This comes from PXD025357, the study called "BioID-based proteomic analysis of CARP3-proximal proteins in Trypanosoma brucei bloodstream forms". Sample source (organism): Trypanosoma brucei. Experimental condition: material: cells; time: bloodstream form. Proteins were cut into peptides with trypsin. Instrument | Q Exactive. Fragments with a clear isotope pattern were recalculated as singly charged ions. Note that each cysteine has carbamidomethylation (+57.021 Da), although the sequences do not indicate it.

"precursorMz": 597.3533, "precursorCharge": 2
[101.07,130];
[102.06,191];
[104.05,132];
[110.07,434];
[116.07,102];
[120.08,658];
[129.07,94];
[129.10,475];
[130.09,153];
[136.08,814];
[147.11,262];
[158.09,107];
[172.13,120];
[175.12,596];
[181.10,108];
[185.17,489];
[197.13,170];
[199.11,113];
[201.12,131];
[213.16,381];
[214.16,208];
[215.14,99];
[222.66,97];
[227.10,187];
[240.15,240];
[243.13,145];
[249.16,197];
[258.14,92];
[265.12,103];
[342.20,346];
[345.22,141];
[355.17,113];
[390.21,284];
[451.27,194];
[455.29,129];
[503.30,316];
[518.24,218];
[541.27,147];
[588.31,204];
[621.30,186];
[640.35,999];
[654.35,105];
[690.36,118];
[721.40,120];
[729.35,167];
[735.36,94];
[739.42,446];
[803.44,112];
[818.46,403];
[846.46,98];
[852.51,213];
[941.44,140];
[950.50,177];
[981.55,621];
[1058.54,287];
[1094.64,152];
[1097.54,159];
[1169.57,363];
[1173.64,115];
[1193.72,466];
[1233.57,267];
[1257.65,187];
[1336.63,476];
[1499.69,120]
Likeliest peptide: VLELVHLGSAR, near certain, 99%
PTMs: none
Elemental formula: C53H92N16O15
Theoretical neutral mass: 1192.6928 Da
Bonds covered: 8 of 10
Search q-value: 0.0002
Protein match: Uncharacterized protein (Tb11.01.5780, Q382B8)
Location: 501-511
Protein's organism: Trypanosoma brucei
Stretches of unproven order: G8-A10
Peak identities: 175.12 = y1, 390.21 = y4, 503.30 = y5, 640.35 = y6, 739.42 = y7, 852.51 = y8, 981.55 = y9, 1094.64 = y10, 213.16 = b2, 342.20 = b3, 455.29 = b4, 158.09 = y1-17, 185.17 = a2, 258.14 = int. LGS, 102.06 = E immonium, 110.07 = H immonium